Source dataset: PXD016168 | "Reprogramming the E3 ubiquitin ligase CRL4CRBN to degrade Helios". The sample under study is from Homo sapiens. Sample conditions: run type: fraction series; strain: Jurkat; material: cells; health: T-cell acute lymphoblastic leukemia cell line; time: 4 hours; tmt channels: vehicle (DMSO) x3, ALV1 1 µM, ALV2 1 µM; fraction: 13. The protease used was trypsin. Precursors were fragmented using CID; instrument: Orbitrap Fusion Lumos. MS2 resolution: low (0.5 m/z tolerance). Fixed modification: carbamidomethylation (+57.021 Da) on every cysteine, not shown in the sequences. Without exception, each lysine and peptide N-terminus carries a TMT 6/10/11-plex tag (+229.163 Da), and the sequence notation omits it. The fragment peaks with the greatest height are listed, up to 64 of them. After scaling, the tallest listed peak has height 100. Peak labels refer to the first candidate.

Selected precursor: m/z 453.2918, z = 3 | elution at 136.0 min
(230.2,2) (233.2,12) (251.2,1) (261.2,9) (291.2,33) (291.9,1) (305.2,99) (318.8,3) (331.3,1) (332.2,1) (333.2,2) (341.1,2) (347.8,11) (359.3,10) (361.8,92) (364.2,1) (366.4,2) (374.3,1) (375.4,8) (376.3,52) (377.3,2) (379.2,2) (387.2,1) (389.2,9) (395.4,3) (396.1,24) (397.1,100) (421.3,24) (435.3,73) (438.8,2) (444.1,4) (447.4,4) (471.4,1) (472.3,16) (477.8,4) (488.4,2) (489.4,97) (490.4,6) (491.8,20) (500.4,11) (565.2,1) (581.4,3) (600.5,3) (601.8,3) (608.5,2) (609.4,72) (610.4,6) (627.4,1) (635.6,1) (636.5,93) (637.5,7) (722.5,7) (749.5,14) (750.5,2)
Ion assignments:
376.3 y1 +K
489.4 y2 +L
636.5 y3 +F
318.8 y3++
749.5 y4 +L
375.4 y4++
444.1 y5++ +H
500.4 y6++ +L
359.3 b1 +E
472.3 b2 +L
609.4 b3 +H
305.2 b3++
722.5 b4 +L
361.8 b4++
435.3 b5++ +F
491.8 b6++ +L
581.4 a3
377.3 y1 13C
490.4 y2 13C
610.4 b3 13C
637.5 y3 13C
750.5 y4 13C
Shortlist:
#1 ELHLFLK (0.99)
Mods: only the fixed ones
Molecular formula: C60[13C]8H110N12[15N]2O14
Mass error: +0.1 ppm
Bond coverage: 6 of 6
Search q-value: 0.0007
From protein: AMP deaminase 3 (AMPD3, Q01432)
Position in protein: 512-518
Species: Homo sapiens
Precursor neutral mass: 1356.854 Da
Stretches of unproven order: none